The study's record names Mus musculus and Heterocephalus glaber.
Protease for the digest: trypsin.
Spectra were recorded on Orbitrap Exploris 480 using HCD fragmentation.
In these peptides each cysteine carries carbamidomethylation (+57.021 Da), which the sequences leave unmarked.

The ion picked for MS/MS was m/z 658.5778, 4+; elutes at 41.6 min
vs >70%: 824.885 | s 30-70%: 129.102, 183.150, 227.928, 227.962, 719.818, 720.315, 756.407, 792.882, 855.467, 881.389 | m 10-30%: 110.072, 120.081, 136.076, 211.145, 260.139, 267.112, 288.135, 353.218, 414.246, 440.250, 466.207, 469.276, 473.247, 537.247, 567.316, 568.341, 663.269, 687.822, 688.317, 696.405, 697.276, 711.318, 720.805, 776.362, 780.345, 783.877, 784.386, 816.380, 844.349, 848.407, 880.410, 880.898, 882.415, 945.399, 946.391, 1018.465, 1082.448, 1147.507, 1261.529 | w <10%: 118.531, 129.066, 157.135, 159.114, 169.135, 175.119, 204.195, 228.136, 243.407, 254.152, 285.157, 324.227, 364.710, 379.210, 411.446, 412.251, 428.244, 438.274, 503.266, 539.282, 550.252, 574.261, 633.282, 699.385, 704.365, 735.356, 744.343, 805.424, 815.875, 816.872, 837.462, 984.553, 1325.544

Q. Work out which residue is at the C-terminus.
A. R = arginine.

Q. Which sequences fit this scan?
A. TWKSPVGVQPILNEHTFCAGM[Oxidation]SR (near certain)

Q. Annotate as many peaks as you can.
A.
immonium H: 110.072
immonium F: 120.081
y1: 175.119
internal-PVG: 254.152
a2: 260.139
internal-GVQ: 285.157
b2: 288.135
internal-PIL: 324.227
internal-PVGV: 353.218
b8^2: 428.244
internal-VQPI: 438.274
y4: 466.207
y5-64: 473.247
b4: 503.266
y5: 537.247
y14^3: 550.252
internal-PILNE: 567.316
y6-64: 633.282
y11^2: 663.269
y12-64^2: 687.822
y6: 697.276
b6: 699.385
y12^2: 719.818
y12^2 M+1: 720.315
b7: 756.407
y13^2: 776.362
y7-64: 780.345
y14-64^2: 792.882
y14-18^2: 815.875
y14-17^2: 816.380
y14^2: 824.885
b8-18: 837.462
y7: 844.349
b8: 855.467
y15-17^2: 880.410
y8: 945.399
y9: 1082.448
y10-64: 1147.507
y11: 1325.544

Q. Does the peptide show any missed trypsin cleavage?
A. 1: after K3.